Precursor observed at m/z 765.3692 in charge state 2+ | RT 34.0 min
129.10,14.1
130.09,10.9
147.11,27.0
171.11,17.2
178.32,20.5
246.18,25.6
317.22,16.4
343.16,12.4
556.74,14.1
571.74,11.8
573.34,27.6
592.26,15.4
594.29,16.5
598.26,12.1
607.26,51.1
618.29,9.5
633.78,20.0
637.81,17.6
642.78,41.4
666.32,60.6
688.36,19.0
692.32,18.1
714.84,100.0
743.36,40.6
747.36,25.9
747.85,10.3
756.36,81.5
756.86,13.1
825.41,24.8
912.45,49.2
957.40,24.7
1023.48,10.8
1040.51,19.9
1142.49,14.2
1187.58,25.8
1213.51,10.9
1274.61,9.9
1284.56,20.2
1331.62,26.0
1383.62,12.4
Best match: TPGSFQSHDGQAAVK
Confidence: very strong
Modified residues: none
Chemical formula: C65H100N20O23
Calculated monoisotopic mass: 1528.7270 Da
Precursor mass error: -2.1 ppm
Matched intensity: 87%
Cleavages seen: 13 of 14
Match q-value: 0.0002
Residues whose order the peaks leave open: G10-Q11
Peak labels:
147.11	y1
246.18	y2
317.22	y3
573.34	y6
688.36	y7
825.41	y8
912.45	y9
1040.51	y10
1187.58	y11
594.29	y11++
1274.61	y12
637.81	y12++
1331.62	y13
666.32	y13++
714.84	y14++
343.16	b4
618.29	b6
957.40	b9
1142.49	b11
571.74	b11++
1213.51	b12
607.26	b12++
1284.56	b13
642.78	b13++
1383.62	b14
692.32	b14++
129.10	y1-H2O
130.09	y1-NH3
1023.48	y10-NH3
598.26	b12-H2O++
633.78	b13-H2O++
171.11	a2
756.36	prec-H2O++
756.86	prec-NH3++

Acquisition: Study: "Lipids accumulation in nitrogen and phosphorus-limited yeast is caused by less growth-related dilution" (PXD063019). Species listed for the study: Yarrowia lipolytica and Rhodotorula toruloides. Experimental condition: strain: IFO0880; material: cells; method: label-free data-dependent acquisition, Orbitrap Fusion Lumos. Proteins were proteolysed with trypsin. The peptide ions were fragmented by HCD.